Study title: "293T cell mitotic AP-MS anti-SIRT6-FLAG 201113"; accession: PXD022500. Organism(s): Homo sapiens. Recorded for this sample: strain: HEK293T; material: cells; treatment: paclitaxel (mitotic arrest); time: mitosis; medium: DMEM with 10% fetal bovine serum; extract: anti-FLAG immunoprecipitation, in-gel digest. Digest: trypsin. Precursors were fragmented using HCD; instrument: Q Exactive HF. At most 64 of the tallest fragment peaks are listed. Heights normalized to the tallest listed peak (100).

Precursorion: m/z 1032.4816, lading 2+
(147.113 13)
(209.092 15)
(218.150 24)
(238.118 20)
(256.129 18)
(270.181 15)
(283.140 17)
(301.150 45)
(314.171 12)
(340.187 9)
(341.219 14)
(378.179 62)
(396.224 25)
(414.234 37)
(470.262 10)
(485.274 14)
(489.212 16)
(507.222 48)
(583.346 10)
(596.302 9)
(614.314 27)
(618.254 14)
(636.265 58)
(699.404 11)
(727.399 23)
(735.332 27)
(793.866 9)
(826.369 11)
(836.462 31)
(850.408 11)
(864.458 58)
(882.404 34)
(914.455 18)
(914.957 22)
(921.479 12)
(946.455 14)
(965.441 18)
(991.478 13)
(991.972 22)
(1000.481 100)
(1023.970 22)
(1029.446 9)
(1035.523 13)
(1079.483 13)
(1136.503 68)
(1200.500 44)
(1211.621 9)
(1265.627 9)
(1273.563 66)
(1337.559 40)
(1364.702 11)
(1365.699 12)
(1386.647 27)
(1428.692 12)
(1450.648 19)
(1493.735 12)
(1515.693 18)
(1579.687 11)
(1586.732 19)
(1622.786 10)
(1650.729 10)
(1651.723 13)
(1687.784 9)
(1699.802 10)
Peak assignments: 147.113 is y1 | 218.150 is y2 | 283.140 is b2-H2O | 301.150 is b2 | 314.171 is LAE internal | 378.179 is y3 | 396.224 is b3-H2O | 414.234 is b3 | 485.274 is b4 | 489.212 is y4-H2O | 507.222 is y4 | 596.302 is b5-H2O | 614.314 is b5 | 618.254 is y5-H2O | 636.265 is y5 | 699.404 is a6 | 727.399 is b6 | 735.332 is y6 | 836.462 is a7 | 864.458 is b7 | 882.404 is y7 | 914.455 is y16-CH4SO++ | 914.957 is y16-CH4SO++ isotope | 921.479 is b8 | 946.455 is y16++ | 965.441 is y8-CH4SO | 1000.481 is p-CH4SO++ | 1023.970 is p-NH3++ | 1029.446 is y8 | 1035.523 is b9 | 1079.483 is y9-CH4SO | 1136.503 is y10-CH4SO | 1200.500 is y10 | 1265.627 is b11-CH4SO | 1273.563 is y11-CH4SO | 1337.559 is y11 | 1364.702 is b12-CH4SO | 1365.699 is b12-CH4SO isotope | 1386.647 is y12-CH4SO | 1428.692 is b12 | 1450.648 is y12 | 1493.735 is b13-CH4SO | 1515.693 is y13-CH4SO | 1579.687 is y13 | 1586.732 is y14-CH4SO | 1622.786 is b14-CH4SO | 1650.729 is y14 | 1651.723 is y14 isotope | 1699.802 is y15-CH4SO
Interpretation: [+57.0215]-DKLAELHGNM[+15.9949]FVEEC[+57.0215]AK
ID confidence: 75%
Runners-up: D[+57.0215]KLAELHGNM[+15.9949]FVEEC[+57.0215]AK (10%); other (15%)